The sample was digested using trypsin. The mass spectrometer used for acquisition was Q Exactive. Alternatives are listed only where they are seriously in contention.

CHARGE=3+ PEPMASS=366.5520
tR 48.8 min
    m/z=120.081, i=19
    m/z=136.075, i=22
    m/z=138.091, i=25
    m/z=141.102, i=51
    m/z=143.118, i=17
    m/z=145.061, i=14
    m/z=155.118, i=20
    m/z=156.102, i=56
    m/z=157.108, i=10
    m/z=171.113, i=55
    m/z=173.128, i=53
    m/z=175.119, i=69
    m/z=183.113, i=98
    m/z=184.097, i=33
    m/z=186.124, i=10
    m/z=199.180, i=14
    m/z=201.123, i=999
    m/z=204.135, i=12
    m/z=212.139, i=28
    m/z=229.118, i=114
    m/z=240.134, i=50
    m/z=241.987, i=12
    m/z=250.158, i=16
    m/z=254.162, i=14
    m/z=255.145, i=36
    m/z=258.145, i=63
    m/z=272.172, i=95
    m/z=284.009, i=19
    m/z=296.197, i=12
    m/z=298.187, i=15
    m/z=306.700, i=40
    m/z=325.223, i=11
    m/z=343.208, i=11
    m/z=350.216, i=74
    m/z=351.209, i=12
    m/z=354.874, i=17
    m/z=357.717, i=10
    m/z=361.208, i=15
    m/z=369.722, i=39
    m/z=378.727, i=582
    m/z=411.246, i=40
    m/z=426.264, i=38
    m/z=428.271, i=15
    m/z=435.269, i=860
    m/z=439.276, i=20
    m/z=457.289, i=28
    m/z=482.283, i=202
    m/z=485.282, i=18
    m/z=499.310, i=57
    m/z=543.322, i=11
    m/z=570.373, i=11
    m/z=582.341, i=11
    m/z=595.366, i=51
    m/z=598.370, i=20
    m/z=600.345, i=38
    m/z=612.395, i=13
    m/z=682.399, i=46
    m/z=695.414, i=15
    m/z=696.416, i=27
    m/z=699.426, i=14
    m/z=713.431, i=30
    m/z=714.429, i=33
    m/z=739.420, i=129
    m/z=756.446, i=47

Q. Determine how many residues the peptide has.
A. The peptide has 10 residues.

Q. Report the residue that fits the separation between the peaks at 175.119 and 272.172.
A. Delta = 97.053; match: proline (P) (residue mass 97.053).

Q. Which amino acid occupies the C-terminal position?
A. Residue: arginine (R).

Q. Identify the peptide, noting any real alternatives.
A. DLLGSIARPR
Assignment confidence: confident
Runners-up: -

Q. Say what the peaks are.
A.
* 143.12 = internal-LG-CO
* 145.06 = internal-GS
* 157.11 = y1-H2O
* 171.11 = internal-LG
* 175.12 = y1
* 201.12 = a2
* 229.12 = b2
* 240.13 = internal-LGS-H2O
* 250.16 = y4^2
* 254.16 = y2-H2O
* 255.15 = y2-NH3
* 258.15 = internal-LGS
* 272.17 = y2
* 298.19 = y5-NH3^2
* 306.70 = y5^2
* 350.22 = y6^2
* 369.72 = y7-H2O^2
* 378.73 = y7^2
* 411.25 = y3-NH3
* 426.26 = y8-H2O^2
* 428.27 = y3
* 435.27 = y8^2
* 482.28 = y4-NH3
* 499.31 = y4
* 595.37 = y5-NH3
* 612.40 = y5
* 682.40 = y6-NH3
* 699.43 = y6
* 739.42 = y7-NH3
* 756.45 = y7

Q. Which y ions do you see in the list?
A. y1, y2, y3, y4, y5, y6, y7 and y8.

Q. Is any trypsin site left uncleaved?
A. No missed cleavages.

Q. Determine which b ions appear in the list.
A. b2.